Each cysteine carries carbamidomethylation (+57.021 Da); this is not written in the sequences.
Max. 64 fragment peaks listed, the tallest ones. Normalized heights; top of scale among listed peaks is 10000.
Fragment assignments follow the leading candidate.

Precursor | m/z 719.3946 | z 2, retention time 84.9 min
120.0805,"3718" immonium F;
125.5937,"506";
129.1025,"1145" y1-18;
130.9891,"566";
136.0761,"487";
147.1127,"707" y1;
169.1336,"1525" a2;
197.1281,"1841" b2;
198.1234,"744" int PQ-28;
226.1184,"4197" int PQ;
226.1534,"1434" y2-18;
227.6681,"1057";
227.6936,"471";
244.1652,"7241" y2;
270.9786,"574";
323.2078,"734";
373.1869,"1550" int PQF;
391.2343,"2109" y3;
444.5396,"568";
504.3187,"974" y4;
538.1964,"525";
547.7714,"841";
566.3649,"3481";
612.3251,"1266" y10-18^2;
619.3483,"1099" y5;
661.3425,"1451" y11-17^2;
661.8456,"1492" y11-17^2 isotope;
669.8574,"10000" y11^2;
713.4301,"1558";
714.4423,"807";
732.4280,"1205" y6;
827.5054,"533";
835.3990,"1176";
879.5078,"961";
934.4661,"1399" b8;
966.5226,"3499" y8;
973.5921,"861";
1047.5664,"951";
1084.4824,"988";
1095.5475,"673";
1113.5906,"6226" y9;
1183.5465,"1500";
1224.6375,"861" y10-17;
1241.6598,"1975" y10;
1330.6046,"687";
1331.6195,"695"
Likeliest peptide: VPQFSFLDIFPK (0.99)
Modifications: none
Molecular formula: C72H104N14O17
Theoretical neutral mass: 1436.7704 Da
Mass error: +3.0 ppm
Intensity explained: 73%
Cleavages seen: 10 of 11
Source protein: E3 ubiquitin-protein ligase RNF213 (RNF213, Q63HN8)
Protein's organism: Homo sapiens
Precursor neutral mass: 1436.775 Da
Order not fixed by the main ion series: S5-F6

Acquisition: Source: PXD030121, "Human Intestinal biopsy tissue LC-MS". Taxon: Homo sapiens. The sample: material: colon biopsy tissue; clinical group: severe ulcerative colitis; treatment: none (no infliximab history). Protease used: trypsin. Fragmentation by HCD; spectra measured on Orbitrap Exploris 480.